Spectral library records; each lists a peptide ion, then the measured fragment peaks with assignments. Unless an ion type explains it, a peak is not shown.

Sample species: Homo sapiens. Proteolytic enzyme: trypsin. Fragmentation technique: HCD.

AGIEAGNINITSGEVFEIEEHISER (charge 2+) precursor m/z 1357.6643
175.119 / 19 = y1+
228.134 / 8 = int. NI
242.150 / 11 = b3+
243.109 / 7 = int. AGN
304.161 / 8 = y2+
356.194 / 11 = int. AGNI
371.193 / 13 = b4+
391.193 / 66 = y3+
442.229 / 12 = b5+
467.223 / 15 = int. EHIS
504.277 / 33 = y4+
596.266 / 57 = b7-NH3+
613.293 / 22 = b7+
641.335 / 67 = y5+
698.380 / 10 = a8+
709.351 / 33 = b8-NH3+
726.376 / 35 = b8+
770.378 / 47 = y6+
823.402 / 15 = b9-NH3+
840.422 / 22 = b9+
899.419 / 61 = y7+
935.498 / 7 = b10-H2O+
936.484 / 16 = b10-NH3+
953.503 / 29 = b10+
1012.499 / 35 = y8+
1037.525 / 7 = b11-NH3+
1108.552 / 5 = y19++
1137.051 / 12 = y20++
1141.544 / 27 = y9+
1172.578 / 14 = y21++
1288.618 / 53 = y10+
1327.642 / 8 = b14+
1348.676 / 16 = p-H2O++
1349.155 / 47 = p-NH3++
1387.692 / 31 = y11+
1516.734 / 11 = y12+
1573.748 / 37 = y13+
1660.780 / 48 = y14+
1743.834 / 7 = y15-H2O+
1761.824 / 100 = y15+
1874.927 / 21 = y16+
1971.938 / 8 = y17-NH3+
1988.967 / 47 = y17+
2102.060 / 9 = y18+
2324.131 / 5 = b22+
P(correct): 99%

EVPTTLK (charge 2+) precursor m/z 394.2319
129.103 / 11 = y1-H2O+
130.087 / 7 = y1-NH3+
147.113 / 14 = y1+
171.113 / 5 = int. PT-CO
181.097 / 3 = int. PT-H2O
187.144 / 2 = int. TL-CO
199.108 / 6 = int. PT
201.124 / 75 = a2+
211.108 / 11 = b2-H2O+
215.139 / 3 = int. TL
229.119 / 8 = b2+
260.197 / 10 = y2+
271.171 / 3 = y5-H2O++
280.177 / 100 = y5++
282.145 / 18 = int. PTT-H2O
300.156 / 14 = int. PTT
308.159 / 1 = b3-H2O+
343.234 / 1 = y3-H2O+
361.245 / 18 = y3+
413.240 / 7 = int. PTTL
444.282 / 3 = y4-H2O+
462.293 / 31 = y4+
541.338 / 10 = y5-H2O+
559.346 / 100 = y5+
P(correct): 99%